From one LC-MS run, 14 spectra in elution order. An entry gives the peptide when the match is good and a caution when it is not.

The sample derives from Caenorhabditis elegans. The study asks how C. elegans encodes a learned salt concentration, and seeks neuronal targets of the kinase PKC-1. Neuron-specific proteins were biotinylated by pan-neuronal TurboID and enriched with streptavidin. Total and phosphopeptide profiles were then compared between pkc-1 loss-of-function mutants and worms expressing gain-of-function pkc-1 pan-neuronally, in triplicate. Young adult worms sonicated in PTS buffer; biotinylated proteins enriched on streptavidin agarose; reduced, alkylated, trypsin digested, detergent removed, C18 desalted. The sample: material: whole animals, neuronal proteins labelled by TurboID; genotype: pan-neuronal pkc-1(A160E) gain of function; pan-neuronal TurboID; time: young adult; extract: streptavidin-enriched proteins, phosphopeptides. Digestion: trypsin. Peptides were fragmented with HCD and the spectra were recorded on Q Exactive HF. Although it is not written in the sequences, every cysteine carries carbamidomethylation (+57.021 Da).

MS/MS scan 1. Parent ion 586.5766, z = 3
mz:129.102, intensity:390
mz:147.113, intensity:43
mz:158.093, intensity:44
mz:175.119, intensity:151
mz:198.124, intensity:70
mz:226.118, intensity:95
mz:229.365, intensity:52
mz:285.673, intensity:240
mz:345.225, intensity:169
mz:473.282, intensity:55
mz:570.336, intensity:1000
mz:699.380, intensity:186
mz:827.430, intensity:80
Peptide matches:
1. M[+15.9949]GKS[+79.9663]GDDGSQEPQGIR (55%)
2. M[+15.9949]GKSGDDGS[+79.9663]QEPQGIR (35%)
The site of the modification is ambiguous.
Protein's organism: Caenorhabditis elegans
Precursor neutral mass: 1756.708 Da
Ion assignments (first sequence):
158.093 → y1-NH3
175.119 → y1
198.124 → internal-PQ-CO
226.118 → internal-PQ
285.673 → y5(2+)
345.225 → y3
473.282 → y4
570.336 → y5
699.380 → y6
827.430 → y7

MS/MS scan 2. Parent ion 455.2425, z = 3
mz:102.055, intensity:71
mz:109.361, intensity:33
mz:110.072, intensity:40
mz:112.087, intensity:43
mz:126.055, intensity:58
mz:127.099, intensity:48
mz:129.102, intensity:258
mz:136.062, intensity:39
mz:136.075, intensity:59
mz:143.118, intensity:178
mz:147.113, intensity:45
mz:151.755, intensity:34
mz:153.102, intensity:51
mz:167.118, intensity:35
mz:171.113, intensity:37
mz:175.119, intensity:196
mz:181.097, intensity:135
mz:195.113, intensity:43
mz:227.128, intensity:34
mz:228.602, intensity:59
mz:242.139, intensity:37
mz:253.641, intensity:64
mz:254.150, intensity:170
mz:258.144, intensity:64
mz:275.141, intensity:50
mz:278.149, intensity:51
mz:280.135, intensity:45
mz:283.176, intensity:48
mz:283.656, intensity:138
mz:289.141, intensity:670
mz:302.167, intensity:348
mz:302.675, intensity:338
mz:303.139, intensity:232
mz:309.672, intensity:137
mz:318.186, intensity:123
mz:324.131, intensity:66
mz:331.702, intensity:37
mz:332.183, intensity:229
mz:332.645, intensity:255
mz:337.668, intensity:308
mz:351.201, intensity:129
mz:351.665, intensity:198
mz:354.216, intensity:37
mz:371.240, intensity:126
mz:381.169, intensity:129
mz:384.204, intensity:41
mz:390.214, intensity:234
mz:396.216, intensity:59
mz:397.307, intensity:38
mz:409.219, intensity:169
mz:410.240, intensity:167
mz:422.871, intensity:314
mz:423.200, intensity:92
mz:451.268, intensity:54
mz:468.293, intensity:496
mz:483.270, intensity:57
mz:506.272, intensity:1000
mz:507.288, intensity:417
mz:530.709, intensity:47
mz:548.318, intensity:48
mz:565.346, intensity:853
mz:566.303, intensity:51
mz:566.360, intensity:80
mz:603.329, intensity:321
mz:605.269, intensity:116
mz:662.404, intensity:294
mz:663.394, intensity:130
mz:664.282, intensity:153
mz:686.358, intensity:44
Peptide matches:
1. TKT[+79.9663]PPPPPPPVR (80%)
2. T[+79.9663]KTPPPPPPPVR (20%)
The site of the modification is ambiguous.
Protein's organism: Caenorhabditis elegans
Precursor neutral mass: 1362.706 Da
Ion assignments (first sequence):
112.087 → imm R-NH3
175.119 → y1
254.150 → b5-H3PO4(2+)
283.176 → y5(2+)
302.675 → b6-H3PO4(2+)
303.139 → b5(2+)
331.702 → y6(2+)
351.201 → b7-H3PO4(2+)
351.665 → b6(2+)
354.216 → y3-NH3
371.240 → y3
410.240 → b4-H3PO4
451.268 → y4-NH3
468.293 → y4
507.288 → b5-H3PO4
548.318 → y5-NH3
565.346 → y5
605.269 → b5
662.404 → y6

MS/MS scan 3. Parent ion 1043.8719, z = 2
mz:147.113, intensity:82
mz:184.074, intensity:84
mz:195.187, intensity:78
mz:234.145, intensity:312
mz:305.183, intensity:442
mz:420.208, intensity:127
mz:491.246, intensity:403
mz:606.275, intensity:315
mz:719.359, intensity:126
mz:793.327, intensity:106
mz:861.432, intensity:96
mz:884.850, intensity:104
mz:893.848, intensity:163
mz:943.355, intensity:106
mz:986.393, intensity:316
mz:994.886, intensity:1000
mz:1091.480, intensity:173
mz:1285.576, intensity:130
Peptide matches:
1. SDSDS[+79.9663]DDGHDDAALDADASK (55%)
2. SDS[+79.9663]DSDDGHDDAALDADASK (40%)
The site of the modification is ambiguous.
Protein's organism: Caenorhabditis elegans
Precursor neutral mass: 2085.729 Da
Ion assignments (first sequence):
147.113 → y1
234.145 → y2
305.183 → y3
420.208 → y4
491.246 → y5
606.275 → y6
719.359 → y7
861.432 → y9
893.848 → y18-H3PO4(2+)
994.886 → p-H3PO4(2+)
1091.480 → y11
1285.576 → y13

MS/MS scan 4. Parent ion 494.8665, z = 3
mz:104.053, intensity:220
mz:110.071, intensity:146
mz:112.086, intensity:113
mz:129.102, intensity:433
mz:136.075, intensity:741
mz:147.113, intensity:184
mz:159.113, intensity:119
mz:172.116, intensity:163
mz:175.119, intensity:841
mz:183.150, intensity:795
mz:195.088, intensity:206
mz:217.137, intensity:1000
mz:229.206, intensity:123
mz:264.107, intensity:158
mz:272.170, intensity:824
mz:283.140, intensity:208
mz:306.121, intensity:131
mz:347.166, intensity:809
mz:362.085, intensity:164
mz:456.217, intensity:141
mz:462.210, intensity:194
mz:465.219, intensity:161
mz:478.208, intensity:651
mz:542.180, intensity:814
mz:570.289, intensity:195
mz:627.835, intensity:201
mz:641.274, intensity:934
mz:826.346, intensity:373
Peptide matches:
1. GHS[+79.9663]PTPGQYMGDR (98%)
Calculated monoisotopic mass: 1481.5759 Da
Explained intensity: 60%
Protein's organism: Caenorhabditis elegans
Precursor neutral mass: 1481.578 Da
Ion assignments:
104.053 → imm M
110.071 → imm H
112.086 → imm R-NH3
136.075 → imm Y
175.119 → y1
195.088 → b2
264.107 → b3-H3PO4
283.140 → internal-PGQ
347.166 → y3
362.085 → b3
462.210 → y8(2+)
478.208 → y4
542.180 → b5-H2O
641.274 → y5
826.346 → y7

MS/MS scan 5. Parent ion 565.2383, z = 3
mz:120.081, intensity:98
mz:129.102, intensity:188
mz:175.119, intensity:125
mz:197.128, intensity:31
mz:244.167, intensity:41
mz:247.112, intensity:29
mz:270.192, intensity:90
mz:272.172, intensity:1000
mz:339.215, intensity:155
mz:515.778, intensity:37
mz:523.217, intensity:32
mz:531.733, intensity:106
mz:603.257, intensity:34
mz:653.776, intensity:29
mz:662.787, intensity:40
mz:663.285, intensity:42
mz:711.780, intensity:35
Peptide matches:
1. RLS[+79.9663]PSHDDGDFDPR (85%)
Calculated monoisotopic mass: 1692.6893 Da
Explained intensity: 78%
Protein's organism: Caenorhabditis elegans
Precursor neutral mass: 1692.693 Da
Ion assignments:
120.081 → imm F
175.119 → y1
270.192 → b2
272.172 → y2
339.215 → b3-H3PO4
531.733 → b10-H3PO4(2+)
662.787 → b12-H3PO4(2+)
663.285 → b12-H3PO4(2+) 13C

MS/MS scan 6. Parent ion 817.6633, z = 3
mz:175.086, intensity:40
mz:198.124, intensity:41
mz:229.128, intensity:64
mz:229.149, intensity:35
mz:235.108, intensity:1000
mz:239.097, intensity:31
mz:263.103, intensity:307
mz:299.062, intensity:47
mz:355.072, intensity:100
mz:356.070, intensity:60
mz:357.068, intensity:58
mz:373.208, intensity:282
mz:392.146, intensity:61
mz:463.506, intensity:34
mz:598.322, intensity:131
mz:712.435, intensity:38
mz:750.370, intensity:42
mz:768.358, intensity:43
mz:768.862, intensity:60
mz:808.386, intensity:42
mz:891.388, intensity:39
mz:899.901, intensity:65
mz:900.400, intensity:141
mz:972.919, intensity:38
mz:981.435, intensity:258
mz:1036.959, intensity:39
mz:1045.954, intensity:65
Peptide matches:
1. DFEYS[+79.9663]DDEEEKEKEPQPEK (90%)
Calculated monoisotopic mass: 2449.9686 Da
Explained intensity: 70%
Protein's organism: Caenorhabditis elegans
Precursor neutral mass: 2449.968 Da
Ion assignments:
235.108 → a2
263.103 → b2
373.208 → y3
392.146 → b3
598.322 → y5
750.370 → y12(2+)
899.901 → y15-H3PO4(2+)
981.435 → y16-H3PO4(2+)
1045.954 → y17-H3PO4(2+)

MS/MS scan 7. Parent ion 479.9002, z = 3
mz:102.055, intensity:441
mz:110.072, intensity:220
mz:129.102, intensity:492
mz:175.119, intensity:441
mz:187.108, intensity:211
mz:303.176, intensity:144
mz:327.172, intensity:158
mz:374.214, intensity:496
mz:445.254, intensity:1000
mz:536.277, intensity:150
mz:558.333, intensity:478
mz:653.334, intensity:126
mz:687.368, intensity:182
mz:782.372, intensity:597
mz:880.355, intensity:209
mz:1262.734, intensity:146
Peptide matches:
1. NRLS[+79.9663]AEEIAAQR (99%)
Calculated monoisotopic mass: 1436.6773 Da
Explained intensity: 78%
Protein's organism: Caenorhabditis elegans
Precursor neutral mass: 1436.679 Da
Ion assignments:
102.055 → imm E
175.119 → y1
303.176 → y2
327.172 → b6-H3PO4(2+)
374.214 → y3
445.254 → y4
558.333 → y5
653.334 → b6-H3PO4
687.368 → y6
782.372 → b7-H3PO4
880.355 → b7

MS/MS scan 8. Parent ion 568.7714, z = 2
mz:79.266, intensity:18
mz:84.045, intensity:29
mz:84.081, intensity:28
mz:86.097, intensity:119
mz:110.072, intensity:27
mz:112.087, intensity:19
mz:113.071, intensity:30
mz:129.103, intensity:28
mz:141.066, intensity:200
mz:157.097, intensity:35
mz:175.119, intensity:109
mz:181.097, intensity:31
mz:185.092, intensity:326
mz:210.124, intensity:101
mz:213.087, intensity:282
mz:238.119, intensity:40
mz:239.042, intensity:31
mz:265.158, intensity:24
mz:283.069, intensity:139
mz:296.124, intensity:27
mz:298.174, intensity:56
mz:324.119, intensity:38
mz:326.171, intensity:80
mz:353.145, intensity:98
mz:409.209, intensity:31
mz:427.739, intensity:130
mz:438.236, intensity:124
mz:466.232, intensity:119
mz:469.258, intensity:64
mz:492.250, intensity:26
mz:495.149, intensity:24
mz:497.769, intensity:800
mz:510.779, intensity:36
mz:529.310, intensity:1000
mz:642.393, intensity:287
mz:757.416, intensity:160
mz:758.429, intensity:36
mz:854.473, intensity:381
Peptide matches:
1. TT[+79.9663]PDIPASVR (95%)
2. T[+79.9663]TPDIPASVR (5%)
The site of the modification is ambiguous.
Calculated monoisotopic mass: 1135.5275 Da
Explained intensity: 61%
Protein's organism: Caenorhabditis elegans
Precursor neutral mass: 1135.528 Da
Ion assignments (first sequence):
86.097 → imm L/I
112.087 → imm R-NH3
175.119 → y1
185.092 → b2-H3PO4
213.087 → internal-PD
265.158 → y5(2+)
283.069 → b2
326.171 → internal-PDI
427.739 → y8(2+)
469.258 → y9-H3PO4(2+)
495.149 → b4
529.310 → y5
642.393 → y6
757.416 → y7
854.473 → y8

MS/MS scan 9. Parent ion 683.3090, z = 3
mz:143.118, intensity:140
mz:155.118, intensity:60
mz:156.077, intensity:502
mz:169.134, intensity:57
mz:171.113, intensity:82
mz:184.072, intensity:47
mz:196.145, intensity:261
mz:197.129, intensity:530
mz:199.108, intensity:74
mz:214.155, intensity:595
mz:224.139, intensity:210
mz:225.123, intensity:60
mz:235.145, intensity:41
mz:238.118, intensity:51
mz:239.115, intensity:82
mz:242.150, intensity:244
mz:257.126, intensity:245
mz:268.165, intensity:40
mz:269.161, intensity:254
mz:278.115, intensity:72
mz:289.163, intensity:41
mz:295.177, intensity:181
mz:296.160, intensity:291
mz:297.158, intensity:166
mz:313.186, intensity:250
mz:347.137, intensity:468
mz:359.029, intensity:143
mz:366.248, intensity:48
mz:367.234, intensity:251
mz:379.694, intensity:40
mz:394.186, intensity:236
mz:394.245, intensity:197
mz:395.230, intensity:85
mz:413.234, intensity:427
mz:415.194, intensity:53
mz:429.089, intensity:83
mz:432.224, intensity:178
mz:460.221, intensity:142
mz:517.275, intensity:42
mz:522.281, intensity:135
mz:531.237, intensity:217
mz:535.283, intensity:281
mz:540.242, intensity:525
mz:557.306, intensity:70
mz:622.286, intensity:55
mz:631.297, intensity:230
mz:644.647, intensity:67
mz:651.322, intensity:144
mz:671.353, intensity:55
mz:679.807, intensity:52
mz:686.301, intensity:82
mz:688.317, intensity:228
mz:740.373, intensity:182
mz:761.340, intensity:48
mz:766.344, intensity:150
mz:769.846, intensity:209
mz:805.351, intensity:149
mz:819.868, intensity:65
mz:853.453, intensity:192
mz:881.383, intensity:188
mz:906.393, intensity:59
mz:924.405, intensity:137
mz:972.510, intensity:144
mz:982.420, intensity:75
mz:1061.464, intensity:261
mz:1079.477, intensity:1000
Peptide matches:
1. QLAVYNS[+79.9663]LPTDDEKHTH (99%)
Calculated monoisotopic mass: 2046.9048 Da
Explained intensity: 59%
Protein's organism: Caenorhabditis elegans
Precursor neutral mass: 2046.905 Da
Ion assignments:
143.118 → internal-AV-CO
156.077 → y1
171.113 → internal-AV
199.108 → internal-PT
214.155 → a2
224.139 → b2-H2O
225.123 → b2-NH3
239.115 → y2-H2O
242.150 → b2
257.126 → y2
278.115 → internal-YN
295.177 → b3-H2O
296.160 → b3-NH3
313.186 → b3
394.186 → y3
394.245 → b4-H2O
395.230 → b4-NH3
522.281 → y4
531.237 → y9-H2O(2+)
540.242 → y9(2+)
557.306 → b5-H2O
631.297 → y11-H3PO4(2+)
651.322 → y5
671.353 → b6-H2O
686.301 → internal-PTDDEK
688.317 → y12-H3PO4(2+)
766.344 → y6
769.846 → y13-H3PO4(2+)
881.383 → y7
982.420 → y8
1061.464 → y9-H2O
1079.477 → y9

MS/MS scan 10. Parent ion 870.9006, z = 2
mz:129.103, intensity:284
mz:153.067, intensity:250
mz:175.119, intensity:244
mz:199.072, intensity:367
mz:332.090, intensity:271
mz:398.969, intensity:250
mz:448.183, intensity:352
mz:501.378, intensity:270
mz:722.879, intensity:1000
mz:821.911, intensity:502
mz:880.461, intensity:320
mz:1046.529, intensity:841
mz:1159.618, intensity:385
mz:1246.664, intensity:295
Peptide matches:
1. [+42.0106]-SS[+79.9663]PTSLEEDGDIKLK (80%)
2. [+42.0106]-S[+79.9663]SPTSLEEDGDIKLK (5%)
The site of the modification is ambiguous.
Protein's organism: Caenorhabditis elegans
Precursor neutral mass: 1739.787 Da
Ion assignments (first sequence):
129.103 → y1-H2O
199.072 → b2-H3PO4
501.378 → y4
722.879 → y13(2+)
821.911 → p-H3PO4(2+)
1046.529 → y9
1159.618 → y10
1246.664 → y11

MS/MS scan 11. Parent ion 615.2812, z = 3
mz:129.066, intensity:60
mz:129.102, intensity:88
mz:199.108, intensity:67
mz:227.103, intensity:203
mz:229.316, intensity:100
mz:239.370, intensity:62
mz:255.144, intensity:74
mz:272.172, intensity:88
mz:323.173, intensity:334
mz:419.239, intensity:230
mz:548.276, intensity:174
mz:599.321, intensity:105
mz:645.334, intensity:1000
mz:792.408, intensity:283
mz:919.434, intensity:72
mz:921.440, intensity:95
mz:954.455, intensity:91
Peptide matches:
1. TNKTAT[+79.9663]PEEFPEFPR (70%)
2. T[+79.9663]NKTATPEEFPEFPR (15%)
3. TNKT[+79.9663]ATPEEFPEFPR (10%)
The site of the modification is ambiguous.
Protein's organism: Caenorhabditis elegans
Precursor neutral mass: 1842.822 Da
Ion assignments (first sequence):
199.108 → internal-PE-CO
227.103 → internal-PE
255.144 → y2-NH3
272.172 → y2
323.173 → y5(2+)
419.239 → y3
548.276 → y4
599.321 → b6-H3PO4
645.334 → y5
792.408 → y6
921.440 → y7
954.455 → b9-H3PO4

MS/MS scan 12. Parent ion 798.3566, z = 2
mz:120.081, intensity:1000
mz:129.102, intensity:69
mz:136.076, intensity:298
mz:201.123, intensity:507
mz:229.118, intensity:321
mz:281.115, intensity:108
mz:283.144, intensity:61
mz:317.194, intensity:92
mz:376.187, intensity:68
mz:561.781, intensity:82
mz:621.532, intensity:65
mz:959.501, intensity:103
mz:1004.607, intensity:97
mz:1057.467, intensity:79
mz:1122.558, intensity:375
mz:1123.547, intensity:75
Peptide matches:
1. DIFYS[+79.9663]GSTTNIAAR (45%)
2. DIFYSGS[+79.9663]TTNIAAR (25%)
3. DIFYSGST[+79.9663]TNIAAR (10%)
4. DIFYSGSTT[+79.9663]NIAAR (10%)
The site of the modification is ambiguous.
Protein's organism: Caenorhabditis elegans
Precursor neutral mass: 1594.699 Da
Ion assignments (first sequence):
120.081 → imm F
136.076 → imm Y
201.123 → a2
229.118 → b2
317.194 → y3
376.187 → b3
561.781 → y11-H3PO4(2+)
959.501 → y10-H3PO4
1057.467 → y10
1122.558 → y11-H3PO4

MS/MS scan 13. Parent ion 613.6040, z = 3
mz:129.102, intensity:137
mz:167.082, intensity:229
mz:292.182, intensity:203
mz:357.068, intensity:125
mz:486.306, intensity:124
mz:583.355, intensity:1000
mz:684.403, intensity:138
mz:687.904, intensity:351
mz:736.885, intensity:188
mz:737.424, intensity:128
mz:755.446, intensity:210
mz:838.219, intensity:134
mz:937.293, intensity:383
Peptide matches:
1. S[+79.9663]HSTDDDVFATPTLPR (55%)
2. SHS[+79.9663]TDDDVFATPTLPR (20%)
3. SHST[+79.9663]DDDVFATPTLPR (10%)
The site of the modification is ambiguous.
Protein's organism: Caenorhabditis elegans
Precursor neutral mass: 1837.790 Da
Ion assignments (first sequence):
292.182 → y5(2+)
486.306 → y4
583.355 → y5
684.403 → y6
737.424 → y7-H2O
755.446 → y7
838.219 → b7
937.293 → b8

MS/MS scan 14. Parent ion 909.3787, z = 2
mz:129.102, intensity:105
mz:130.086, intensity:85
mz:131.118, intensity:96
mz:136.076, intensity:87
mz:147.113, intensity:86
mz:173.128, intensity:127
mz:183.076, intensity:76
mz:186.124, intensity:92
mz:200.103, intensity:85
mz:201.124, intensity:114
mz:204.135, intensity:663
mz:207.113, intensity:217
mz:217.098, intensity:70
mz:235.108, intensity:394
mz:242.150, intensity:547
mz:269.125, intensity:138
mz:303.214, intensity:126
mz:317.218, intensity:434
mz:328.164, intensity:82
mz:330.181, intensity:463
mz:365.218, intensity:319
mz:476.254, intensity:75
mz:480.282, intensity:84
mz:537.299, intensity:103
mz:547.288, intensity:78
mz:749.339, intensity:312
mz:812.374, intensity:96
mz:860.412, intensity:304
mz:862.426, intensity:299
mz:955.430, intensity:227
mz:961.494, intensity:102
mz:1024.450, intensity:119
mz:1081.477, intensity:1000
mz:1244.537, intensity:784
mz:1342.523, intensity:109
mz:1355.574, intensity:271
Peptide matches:
1. FSIQYGS[+79.9663]GSCNGYLGK (95%)
Calculated monoisotopic mass: 1816.7492 Da
Explained intensity: 72%
Protein's organism: Caenorhabditis elegans
Precursor neutral mass: 1816.743 Da
Ion assignments:
129.102 → y1-H2O
130.086 → y1-NH3
136.076 → imm Y
147.113 → y1
173.128 → internal-SI-CO
186.124 → y2-H2O
201.124 → internal-SI
204.135 → y2
207.113 → a2
217.098 → b2-H2O
235.108 → b2
242.150 → internal-IQ
317.218 → y3
330.181 → b3-H2O
476.254 → b4
480.282 → y4
537.299 → y5
955.430 → y9
1024.450 → y10-H3PO4
1081.477 → y11-H3PO4
1244.537 → y12-H3PO4
1342.523 → y12